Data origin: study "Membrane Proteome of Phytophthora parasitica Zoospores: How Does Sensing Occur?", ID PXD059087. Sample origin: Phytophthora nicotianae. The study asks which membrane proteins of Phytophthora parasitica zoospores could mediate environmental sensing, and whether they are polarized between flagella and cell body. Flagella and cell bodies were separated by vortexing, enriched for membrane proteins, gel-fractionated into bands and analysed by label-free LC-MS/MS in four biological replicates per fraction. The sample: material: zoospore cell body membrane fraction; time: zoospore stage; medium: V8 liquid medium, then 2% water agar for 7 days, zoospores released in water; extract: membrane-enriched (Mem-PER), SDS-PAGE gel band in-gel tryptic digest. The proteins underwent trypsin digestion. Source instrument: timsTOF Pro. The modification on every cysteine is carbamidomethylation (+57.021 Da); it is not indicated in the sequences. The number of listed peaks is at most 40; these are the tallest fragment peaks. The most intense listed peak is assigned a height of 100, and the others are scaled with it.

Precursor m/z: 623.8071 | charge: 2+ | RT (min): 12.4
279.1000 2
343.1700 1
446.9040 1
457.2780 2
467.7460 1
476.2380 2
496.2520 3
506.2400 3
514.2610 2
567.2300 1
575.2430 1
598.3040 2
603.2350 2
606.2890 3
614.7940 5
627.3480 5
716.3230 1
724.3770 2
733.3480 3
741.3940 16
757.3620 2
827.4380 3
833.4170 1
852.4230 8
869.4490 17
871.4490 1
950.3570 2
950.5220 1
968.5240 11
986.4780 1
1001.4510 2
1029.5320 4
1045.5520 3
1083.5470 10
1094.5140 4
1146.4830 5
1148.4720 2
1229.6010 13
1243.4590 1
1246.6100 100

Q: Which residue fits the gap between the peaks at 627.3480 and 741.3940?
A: A difference of 114.0460 is observed; it matches asparagine (N), residue mass 114.0429.

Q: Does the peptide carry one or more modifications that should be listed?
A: No, none.

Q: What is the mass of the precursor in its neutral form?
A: That works out to 1245.600 Da: (m/z − 1.00728) × 2.

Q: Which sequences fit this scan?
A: YDVQNLEHTK
Confidence in the match: secure

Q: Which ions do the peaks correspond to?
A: 514.26 (y4); 627.35 (y5 +L); 741.39 (y6 +N); 869.45 (y7 +Q); 968.52 (y8 +V); 1083.55 (y9 +D); 279.10 (b2 +YD); 733.35 (b6); 496.25 (y4-H2O); 852.42 (y7-NH3); 950.52 (y8-H2O); 603.24 (b5-NH3); 716.32 (b6-NH3); 614.79 (precursor-H2O^2); 1246.61 (precursor)